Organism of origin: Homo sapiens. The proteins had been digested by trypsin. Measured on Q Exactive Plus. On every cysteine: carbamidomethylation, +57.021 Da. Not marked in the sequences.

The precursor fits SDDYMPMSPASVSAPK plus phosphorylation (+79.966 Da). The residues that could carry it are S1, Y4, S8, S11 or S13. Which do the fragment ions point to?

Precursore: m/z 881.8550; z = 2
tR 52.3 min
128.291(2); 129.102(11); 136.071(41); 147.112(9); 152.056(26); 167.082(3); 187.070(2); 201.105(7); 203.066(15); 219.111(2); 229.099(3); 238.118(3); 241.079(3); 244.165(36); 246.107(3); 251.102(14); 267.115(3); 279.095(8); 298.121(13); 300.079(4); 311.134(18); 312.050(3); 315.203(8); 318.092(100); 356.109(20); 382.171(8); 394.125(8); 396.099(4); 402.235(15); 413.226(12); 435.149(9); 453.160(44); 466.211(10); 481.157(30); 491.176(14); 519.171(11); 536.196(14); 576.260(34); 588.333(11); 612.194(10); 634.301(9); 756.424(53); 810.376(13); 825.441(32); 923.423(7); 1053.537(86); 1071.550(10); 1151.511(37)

Assigned site S8: SDDYMPMS[+79.9663]PASVSAPK. y6 at 588.333 and y8 at 756.424 can be matched with the modification on S8, but not with it on S11. It is S8, and not Y4, that fits b4 at 481.157, y11++ at 576.260 and y11 at 1151.511. The site that agrees with y4 at 402.235, y6 at 588.333 and y8 at 756.424 is S8 and not S13.

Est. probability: 0.99
Interpreted peaks: 129.10 y1-H2O, 147.11 y1, 201.11 int MP-CO, 203.07 b2, 229.10 int MP, 244.17 y2, 251.10 int DY-CO, 279.10 int DY, 300.08 b3-H2O, 315.20 y3, 318.09 b3, 394.13 int DDY, 396.10 int PMS[+79.9663], 402.24 y4, 413.23 y9-H3PO4++, 453.16 a4, 481.16 b4, 576.26 y11++, 588.33 y6, 612.19 b5, 756.42 y8, 825.44 y9-H3PO4, 923.42 y9, 1053.54 y11-H3PO4, 1151.51 y11